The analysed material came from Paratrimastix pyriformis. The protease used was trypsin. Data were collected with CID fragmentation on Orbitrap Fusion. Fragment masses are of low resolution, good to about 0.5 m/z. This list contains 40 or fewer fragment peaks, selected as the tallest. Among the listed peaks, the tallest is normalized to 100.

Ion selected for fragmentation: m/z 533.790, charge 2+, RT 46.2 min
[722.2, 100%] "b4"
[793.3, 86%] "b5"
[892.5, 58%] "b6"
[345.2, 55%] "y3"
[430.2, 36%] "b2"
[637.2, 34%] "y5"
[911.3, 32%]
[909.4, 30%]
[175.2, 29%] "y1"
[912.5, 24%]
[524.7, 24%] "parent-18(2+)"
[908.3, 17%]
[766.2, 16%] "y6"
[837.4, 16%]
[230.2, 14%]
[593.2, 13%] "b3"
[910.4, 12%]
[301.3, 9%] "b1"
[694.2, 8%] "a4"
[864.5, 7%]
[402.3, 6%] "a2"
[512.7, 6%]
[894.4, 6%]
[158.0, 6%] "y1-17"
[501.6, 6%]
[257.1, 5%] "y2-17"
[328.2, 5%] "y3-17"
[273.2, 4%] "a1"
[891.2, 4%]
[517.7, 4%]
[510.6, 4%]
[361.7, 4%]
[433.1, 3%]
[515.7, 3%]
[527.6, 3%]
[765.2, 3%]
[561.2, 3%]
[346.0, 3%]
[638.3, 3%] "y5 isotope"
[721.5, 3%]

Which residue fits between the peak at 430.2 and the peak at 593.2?
The interval measures 163.0 and matches tyrosine (Y), residue mass 163.1.

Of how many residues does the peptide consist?
7 amino acid residues.

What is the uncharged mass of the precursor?
From (m/z − 1.00728) × 2 we get 1065.565 Da.

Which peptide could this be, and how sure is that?
(+229.16)-AEYEAVR
Posterior probability: 99%
Runners-up: none found

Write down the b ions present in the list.
b1, b2, b3, b4, b5 and b6.

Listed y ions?
y1, y3, y5 and y6.

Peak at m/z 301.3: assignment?
The ion b1 accounts for m/z 301.3: the first residue (A), charge 1+.

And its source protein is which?
FAD-dependent oxidoreductase (PAPYR_1887, A0ABQ8UW21), residues 340 to 346.